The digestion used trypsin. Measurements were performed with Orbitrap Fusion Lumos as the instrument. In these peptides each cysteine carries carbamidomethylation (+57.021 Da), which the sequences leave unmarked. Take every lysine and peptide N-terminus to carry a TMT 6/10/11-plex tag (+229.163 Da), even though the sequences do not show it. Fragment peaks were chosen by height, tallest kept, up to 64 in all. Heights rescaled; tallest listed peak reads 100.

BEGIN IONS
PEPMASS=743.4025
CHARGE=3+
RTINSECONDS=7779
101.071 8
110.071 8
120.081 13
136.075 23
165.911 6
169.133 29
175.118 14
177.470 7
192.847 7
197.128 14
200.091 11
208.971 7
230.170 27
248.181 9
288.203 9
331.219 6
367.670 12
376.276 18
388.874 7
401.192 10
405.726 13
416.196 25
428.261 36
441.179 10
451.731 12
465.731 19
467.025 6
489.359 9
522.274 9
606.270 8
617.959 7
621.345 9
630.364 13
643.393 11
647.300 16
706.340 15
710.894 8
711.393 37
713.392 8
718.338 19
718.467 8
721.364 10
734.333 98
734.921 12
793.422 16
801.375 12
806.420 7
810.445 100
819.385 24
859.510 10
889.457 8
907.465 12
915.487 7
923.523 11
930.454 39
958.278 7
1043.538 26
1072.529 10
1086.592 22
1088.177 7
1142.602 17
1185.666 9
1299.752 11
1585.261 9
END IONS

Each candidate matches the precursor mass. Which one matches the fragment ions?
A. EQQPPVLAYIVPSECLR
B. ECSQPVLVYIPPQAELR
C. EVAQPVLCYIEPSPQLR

B fits best.

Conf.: secure
What each peak is:
101.071,Q immonium
136.075,Y immonium
169.133,int(PV-CO)
175.118,y_1
197.128,int(PV)
230.170,cleaved tag
288.203,y_2
331.219,a_1
405.726,y_7²⁺
606.270,b_3
706.340,a_4
713.392,y_6
734.333,b_4
793.422,y_7-NH3
810.445,y_7
923.523,y_8
930.454,b_6
1043.538,b_7
1086.592,y_9
1142.602,b_8
1185.666,y_10